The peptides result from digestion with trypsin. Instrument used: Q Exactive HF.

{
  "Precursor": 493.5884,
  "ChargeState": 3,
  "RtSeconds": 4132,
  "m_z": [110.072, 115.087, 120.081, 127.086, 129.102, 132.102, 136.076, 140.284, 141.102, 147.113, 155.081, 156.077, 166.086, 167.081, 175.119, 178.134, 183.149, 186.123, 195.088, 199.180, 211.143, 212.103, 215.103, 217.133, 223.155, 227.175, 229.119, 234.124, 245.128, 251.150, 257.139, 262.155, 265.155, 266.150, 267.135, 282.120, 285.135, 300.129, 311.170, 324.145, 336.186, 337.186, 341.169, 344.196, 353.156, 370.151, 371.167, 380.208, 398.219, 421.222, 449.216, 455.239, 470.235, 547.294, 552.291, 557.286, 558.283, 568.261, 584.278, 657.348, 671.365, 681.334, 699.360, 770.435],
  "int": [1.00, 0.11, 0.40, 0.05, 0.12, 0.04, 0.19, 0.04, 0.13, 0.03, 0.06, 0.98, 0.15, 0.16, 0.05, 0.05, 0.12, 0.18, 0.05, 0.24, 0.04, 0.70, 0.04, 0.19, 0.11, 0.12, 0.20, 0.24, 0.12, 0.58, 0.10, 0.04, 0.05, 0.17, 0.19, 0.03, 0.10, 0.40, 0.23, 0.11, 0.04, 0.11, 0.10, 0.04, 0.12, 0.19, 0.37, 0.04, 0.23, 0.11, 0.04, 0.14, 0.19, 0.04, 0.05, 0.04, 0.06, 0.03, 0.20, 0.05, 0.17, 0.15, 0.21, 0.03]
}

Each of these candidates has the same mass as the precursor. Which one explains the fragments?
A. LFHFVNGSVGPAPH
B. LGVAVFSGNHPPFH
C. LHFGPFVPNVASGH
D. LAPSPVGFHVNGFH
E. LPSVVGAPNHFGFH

The peptide is LHFGPFVPNVASGH (C). Number of matched b and y ions: 3 for A, 1 for B, 12 for C, 1 for D and 2 for E.

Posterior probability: 99%
Fragment ions:
110.072	Imm-H
120.081	Imm-F
127.086	int GP-CO
155.081	int GP
156.077	y1+
195.088	y2-H2O+
212.103	int PN
217.133	int PF-CO
223.155	a2+
245.128	int PF
251.150	b2+
257.139	int HF-CO
282.120	y3-H2O+
285.135	int HF
300.129	y3+
311.170	int VPN
341.169	y7++
344.196	int PFV
353.156	y4-H2O+
371.167	y4+
380.208	b3-H2O+
398.219	b3+
449.216	int FGPF
455.239	b4+
470.235	y5+
552.291	b5+
584.278	y6+
671.365	a6+
681.334	y7+
699.360	b6+